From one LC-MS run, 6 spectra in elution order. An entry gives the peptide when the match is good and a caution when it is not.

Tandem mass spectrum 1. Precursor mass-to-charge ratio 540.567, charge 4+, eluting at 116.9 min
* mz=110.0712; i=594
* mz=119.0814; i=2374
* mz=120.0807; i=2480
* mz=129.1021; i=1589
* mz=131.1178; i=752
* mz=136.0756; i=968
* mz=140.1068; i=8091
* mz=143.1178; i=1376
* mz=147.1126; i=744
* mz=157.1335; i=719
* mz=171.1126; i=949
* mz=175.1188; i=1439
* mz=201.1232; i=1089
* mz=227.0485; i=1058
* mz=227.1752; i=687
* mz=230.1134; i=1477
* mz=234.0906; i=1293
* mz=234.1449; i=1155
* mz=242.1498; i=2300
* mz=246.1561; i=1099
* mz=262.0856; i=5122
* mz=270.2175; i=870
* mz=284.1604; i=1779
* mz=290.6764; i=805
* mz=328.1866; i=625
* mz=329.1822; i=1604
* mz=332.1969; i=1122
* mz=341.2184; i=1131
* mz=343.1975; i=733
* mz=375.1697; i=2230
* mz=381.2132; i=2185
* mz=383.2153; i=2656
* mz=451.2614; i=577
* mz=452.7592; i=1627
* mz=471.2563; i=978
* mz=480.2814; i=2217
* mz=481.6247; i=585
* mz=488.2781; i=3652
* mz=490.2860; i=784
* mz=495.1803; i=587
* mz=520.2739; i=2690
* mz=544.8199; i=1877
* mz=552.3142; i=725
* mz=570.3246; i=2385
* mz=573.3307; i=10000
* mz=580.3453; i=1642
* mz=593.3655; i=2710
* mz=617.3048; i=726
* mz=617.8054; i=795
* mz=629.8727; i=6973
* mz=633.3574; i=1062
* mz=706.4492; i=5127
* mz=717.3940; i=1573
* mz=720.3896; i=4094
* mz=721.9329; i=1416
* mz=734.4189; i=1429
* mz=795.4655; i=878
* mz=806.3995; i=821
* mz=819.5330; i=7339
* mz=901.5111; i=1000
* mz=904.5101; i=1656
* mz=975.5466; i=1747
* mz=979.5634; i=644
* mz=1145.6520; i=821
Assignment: LQTQVFK(+56.03)LGLAK(+56.03)SIHHAR
Confidence: highly likely
Explained intensity: 54%
Protein's organism: Homo sapiens
Order not fixed by the main ion series: L1-Q2
Peak assignments:
175.1188 y1
246.1561 y2
383.2153 y3
520.2739 y4
633.3574 y5
720.3896 y6
904.5101 y7
452.7592 y7++
975.5466 y8
488.2781 y8++
544.8199 y9++
1145.6520 y10
573.3307 y10++
629.8727 y11++
721.9329 y12++
481.6247 y12+++
795.4655 y13++
480.2814 y16++++
242.1498 b2
343.1975 b3
471.2563 b4
570.3246 b5
717.3940 b6
901.5111 b7
451.2614 b7++
552.3142 b5-H2O
143.1178 int(LG-CO)
171.1126 int(LG)
201.1232 int(SI)
230.1134 int(QT)
329.1822 int(TQV)
332.1969 int(FK(+56.03))
110.0712 Imm-H
120.0807 Imm-F

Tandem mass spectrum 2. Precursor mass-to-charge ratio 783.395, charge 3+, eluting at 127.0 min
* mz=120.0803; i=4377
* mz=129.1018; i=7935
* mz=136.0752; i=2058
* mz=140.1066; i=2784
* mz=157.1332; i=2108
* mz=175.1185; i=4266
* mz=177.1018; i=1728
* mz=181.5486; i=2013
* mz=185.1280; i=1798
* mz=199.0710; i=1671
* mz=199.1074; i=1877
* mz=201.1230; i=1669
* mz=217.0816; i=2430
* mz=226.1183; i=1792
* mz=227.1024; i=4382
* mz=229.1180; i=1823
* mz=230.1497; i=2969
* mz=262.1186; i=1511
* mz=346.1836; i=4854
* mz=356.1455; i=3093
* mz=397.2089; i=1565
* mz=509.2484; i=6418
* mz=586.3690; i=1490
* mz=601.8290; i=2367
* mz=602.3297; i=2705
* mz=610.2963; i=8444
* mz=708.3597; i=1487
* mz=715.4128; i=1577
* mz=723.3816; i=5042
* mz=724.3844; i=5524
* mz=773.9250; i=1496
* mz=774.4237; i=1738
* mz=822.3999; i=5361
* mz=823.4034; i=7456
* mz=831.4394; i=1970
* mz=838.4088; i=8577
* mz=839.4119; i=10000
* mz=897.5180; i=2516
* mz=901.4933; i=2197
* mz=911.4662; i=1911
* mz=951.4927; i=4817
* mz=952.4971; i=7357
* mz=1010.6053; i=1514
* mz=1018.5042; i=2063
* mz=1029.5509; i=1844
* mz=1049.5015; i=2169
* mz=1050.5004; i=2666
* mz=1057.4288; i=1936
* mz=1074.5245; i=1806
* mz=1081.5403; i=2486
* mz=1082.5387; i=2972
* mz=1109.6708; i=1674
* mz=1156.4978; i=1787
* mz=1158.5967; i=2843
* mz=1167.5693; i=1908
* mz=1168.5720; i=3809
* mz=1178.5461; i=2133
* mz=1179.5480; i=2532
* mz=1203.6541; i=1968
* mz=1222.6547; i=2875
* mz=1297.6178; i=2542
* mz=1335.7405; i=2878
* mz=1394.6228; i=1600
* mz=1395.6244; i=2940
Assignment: LAQENMDLFKEQWEK(+56.03)QVR
Confidence: highly likely
Explained intensity: 16%
Protein's organism: Homo sapiens
Order not fixed by the main ion series: L1-A2, E4-M6, L8-K10, K15-V17
Peak assignments:
175.1185 y1
586.3690 y4
715.4128 y5
901.4933 y6
1029.5509 y7
1158.5967 y8
773.9250 y11++
831.4394 y12++
1018.5042 y15++
1082.5387 y16++
185.1280 b2
157.1332 a2
120.0803 Imm-F
774.4237 y11++ isotope

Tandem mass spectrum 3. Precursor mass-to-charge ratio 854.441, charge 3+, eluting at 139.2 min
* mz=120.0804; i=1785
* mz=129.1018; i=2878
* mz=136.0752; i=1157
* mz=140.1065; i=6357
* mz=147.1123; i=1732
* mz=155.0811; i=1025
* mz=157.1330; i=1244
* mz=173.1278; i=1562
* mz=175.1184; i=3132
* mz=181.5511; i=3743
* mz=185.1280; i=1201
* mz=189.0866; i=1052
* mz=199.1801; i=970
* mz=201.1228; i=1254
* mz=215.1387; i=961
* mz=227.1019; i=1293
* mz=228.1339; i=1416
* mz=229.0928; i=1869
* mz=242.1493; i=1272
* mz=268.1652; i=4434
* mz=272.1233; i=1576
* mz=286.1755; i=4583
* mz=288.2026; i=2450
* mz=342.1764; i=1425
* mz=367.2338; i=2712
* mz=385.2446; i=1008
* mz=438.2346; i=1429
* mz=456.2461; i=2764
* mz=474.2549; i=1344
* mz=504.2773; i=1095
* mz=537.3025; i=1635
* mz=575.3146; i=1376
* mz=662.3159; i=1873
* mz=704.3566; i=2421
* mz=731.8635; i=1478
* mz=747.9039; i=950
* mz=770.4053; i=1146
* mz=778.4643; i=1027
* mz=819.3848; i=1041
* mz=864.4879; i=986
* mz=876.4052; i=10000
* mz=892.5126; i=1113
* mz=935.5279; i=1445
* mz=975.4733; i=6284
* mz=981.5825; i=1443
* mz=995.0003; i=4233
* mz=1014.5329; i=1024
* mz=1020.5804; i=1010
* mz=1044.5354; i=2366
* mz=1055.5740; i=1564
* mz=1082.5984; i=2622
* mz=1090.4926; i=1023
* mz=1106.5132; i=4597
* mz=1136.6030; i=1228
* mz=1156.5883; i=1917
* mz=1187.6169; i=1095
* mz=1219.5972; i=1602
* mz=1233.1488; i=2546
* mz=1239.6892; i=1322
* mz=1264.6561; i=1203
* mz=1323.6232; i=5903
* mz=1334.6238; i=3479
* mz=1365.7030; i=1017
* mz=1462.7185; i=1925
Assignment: STTK(+56.03)VGNIEIKDLMVGDEASELR
Confidence: highly likely
Explained intensity: 51%
Protein's organism: Homo sapiens
Order not fixed by the main ion series: S1-T2, G6-I10, S20-E21
Peak assignments:
175.1184 y1
288.2026 y2
504.2773 y4
575.3146 y5
704.3566 y6
819.3848 y7
876.4052 y8
975.4733 y9
1106.5132 y10
1219.5972 y11
1334.6238 y12
1462.7185 y13
731.8635 y13++
995.0003 y18++
1044.5354 y19++
1136.6030 y20++
189.0866 b2
474.2549 b4
272.1233 b3-H2O
456.2461 b4-H2O
228.1339 int(NI)
268.1652 int(TK(+56.03)-H2O)
286.1755 int(TK(+56.03))
367.2338 int(TK(+56.03)V-H2O)
385.2446 int(TK(+56.03)V)

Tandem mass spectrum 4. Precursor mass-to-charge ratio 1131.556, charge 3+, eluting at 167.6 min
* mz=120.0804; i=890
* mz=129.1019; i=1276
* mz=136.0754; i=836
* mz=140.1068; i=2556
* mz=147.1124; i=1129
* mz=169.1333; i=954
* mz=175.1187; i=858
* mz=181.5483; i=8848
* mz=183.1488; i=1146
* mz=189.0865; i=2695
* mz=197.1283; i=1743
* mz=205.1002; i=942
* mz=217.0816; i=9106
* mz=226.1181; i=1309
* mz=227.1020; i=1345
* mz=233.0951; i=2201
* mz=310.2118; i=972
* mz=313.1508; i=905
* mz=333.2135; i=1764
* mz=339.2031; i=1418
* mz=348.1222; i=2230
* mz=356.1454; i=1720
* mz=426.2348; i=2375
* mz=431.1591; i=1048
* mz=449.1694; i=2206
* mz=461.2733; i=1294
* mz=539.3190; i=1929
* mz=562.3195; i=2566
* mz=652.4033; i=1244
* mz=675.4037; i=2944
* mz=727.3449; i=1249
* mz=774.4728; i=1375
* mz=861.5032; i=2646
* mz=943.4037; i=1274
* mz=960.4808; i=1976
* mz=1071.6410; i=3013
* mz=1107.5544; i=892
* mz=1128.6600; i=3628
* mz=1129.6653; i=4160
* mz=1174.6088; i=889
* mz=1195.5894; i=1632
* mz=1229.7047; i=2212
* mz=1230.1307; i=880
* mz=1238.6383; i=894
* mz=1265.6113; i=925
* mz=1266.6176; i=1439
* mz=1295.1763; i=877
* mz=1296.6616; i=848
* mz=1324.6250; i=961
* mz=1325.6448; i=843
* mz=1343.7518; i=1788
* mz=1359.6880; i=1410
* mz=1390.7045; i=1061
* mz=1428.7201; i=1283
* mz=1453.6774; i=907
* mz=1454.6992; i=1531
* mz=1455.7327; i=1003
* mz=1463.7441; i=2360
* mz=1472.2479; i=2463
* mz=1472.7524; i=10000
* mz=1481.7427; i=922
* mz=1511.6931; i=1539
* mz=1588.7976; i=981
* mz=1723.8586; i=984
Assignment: SEMTPEELQK(+57.02)REEEEFNTGPLSVLTQSVK
Confidence: about even
Lower-ranked matches: SEMTPEELQKREEEE(+57.02)FNTGPLSVLTQSVK (less likely)
Same sequence; the site is what is uncertain.
Peak assignments for the first candidate:
147.1124 y1
333.2135 y3
461.2733 y4
562.3195 y5
675.4037 y6
774.4728 y7
861.5032 y8
1071.6410 y10
1128.6600 y11
1229.7047 y12
1343.7518 y13
1174.6088 y20++
1238.6383 y21++
1295.1763 y22++
1472.7524 y25++
1588.7976 y27++
217.0816 b2
348.1222 b3
449.1694 b4
129.1019 y1-H2O
1230.1307 y21-NH3++
1463.7441 y25-H2O++
431.1591 b4-H2O
943.4037 b15-NH3++
189.0865 a2
205.1002 int(MT-CO)
227.1020 int(PE)
233.0951 int(MT)
356.1454 int(PEE)
120.0804 Imm-F
1129.6653 y11 isotope

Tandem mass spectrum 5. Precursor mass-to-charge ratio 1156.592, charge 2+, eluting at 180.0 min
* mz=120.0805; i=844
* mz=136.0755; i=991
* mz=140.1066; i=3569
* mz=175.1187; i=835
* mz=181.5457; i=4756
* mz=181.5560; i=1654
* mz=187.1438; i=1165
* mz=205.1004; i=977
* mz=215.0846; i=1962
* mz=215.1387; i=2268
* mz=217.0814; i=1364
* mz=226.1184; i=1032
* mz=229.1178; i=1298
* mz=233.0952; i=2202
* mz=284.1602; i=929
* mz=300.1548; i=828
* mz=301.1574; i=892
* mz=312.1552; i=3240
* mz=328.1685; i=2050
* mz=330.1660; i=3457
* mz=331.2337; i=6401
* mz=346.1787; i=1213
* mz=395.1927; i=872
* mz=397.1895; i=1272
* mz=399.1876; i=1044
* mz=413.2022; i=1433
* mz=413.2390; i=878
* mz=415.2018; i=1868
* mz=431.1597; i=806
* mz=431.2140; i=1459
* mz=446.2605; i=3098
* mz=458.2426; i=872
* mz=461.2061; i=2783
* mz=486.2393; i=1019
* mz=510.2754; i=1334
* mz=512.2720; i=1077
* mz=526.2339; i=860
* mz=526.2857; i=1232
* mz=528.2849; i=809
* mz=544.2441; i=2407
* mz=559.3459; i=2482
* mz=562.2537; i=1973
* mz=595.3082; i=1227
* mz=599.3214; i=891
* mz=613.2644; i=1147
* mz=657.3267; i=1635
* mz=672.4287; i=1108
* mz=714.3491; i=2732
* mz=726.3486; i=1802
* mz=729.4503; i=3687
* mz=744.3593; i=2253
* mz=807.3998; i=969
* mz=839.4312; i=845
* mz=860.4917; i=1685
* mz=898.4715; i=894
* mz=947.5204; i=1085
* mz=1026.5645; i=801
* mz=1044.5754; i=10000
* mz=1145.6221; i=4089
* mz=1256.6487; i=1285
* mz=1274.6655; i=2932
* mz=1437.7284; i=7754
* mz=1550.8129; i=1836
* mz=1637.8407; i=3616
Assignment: MTLDTLSIYETPSMGLLDK(+56.03)K
Confidence: highly likely
Explained intensity: 71%
Protein's organism: Homo sapiens
Order not fixed by the main ion series: M1-T2, K19-K20
Peak assignments:
331.2337 y2
446.2605 y3
559.3459 y4
672.4287 y5
729.4503 y6
860.4917 y7
947.5204 y8
1044.5754 y9
1145.6221 y10
1274.6655 y11
1437.7284 y12
1550.8129 y13
1637.8407 y14
233.0952 b2
346.1787 b3
461.2061 b4
562.2537 b5
1026.5645 y9-H2O
1256.6487 y11-H2O
215.0846 b2-H2O
328.1685 b3-H2O
544.2441 b5-H2O
657.3267 b6-H2O
744.3593 b7-H2O
205.1004 a2
187.1438 int(TL-CO)
215.1387 int(TL)
217.0814 int(DT)
229.1178 int(LD)
300.1548 int(DK(+56.03))
312.1552 int(TLD-H2O)
330.1660 int(TLD)
413.2390 int(LDK(+56.03))
431.2140 int(TLDT)
486.2393 int(PSMGL)
599.3214 int(PSMGLL)
136.0755 Imm-Y

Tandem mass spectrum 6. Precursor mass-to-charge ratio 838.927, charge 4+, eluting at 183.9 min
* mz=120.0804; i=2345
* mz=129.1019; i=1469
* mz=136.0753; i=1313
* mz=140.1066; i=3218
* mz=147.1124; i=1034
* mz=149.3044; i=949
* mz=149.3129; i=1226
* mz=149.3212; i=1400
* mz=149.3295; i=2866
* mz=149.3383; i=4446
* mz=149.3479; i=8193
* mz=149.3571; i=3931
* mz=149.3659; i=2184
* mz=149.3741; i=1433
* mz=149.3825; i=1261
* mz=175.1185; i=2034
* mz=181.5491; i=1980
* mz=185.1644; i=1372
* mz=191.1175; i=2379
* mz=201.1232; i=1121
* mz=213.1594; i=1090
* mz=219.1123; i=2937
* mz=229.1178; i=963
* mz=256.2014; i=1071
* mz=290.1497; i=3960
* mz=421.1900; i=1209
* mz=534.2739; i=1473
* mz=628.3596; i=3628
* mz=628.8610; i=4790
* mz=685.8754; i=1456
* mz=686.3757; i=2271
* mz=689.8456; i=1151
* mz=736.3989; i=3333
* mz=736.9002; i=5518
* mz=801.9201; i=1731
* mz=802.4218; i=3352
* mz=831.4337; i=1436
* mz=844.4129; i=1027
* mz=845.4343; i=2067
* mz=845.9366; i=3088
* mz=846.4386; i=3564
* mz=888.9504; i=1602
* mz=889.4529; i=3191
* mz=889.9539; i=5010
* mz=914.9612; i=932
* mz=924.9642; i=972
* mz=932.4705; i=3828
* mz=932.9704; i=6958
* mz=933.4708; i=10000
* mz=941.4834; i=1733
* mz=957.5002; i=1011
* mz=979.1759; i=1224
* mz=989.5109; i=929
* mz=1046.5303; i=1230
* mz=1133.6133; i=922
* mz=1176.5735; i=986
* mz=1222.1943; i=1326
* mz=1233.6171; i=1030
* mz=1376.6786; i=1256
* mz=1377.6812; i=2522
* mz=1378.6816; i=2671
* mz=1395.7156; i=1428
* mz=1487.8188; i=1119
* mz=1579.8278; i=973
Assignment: AFAMIIDKLEEDISSSMTN(+0.98)STAASRPPVTLR
Confidence: about even
Peak assignments:
175.1185 y1
628.3596 y12++
685.8754 y13++
736.3989 y14++
801.9201 y15++
845.4343 y16++
888.9504 y17++
932.4705 y18++
1046.5303 y20++
219.1123 b2
290.1497 b3
421.1900 b4
534.2739 b5
1376.6786 b12
191.1175 a2
120.0804 Imm-F
628.8610 y12++ isotope
686.3757 y13++ isotope
736.9002 y14++ isotope
845.9366 y16++ isotope
846.4386 y16++ 2nd isotope
889.4529 y17++ isotope
889.9539 y17++ 2nd isotope
932.9704 y18++ isotope
933.4708 y18++ 2nd isotope

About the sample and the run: The study covers Escherichia coli and Homo sapiens. Live, formaldehyde-fixed or fixed+permeabilized A549 cells labeled with 1 mM NHS ester for 30 min, Tris-quenched, formaldehyde reversed by boiling, SP3 cleanup, trypsin digest, C18 ZipTip; nanoLC C18 50 cm, Orbitrap Eclipse DDA stepped HCD. Conditions of this sample: strain: A549; material: cells; treatment: 4% formaldehyde fixation; dose: 1 mM labeling reagent; time: 30 min labeling; medium: Ham's F-12K with 10% FBS. Protease for the digest: trypsin. Setup: Orbitrap Eclipse, HCD.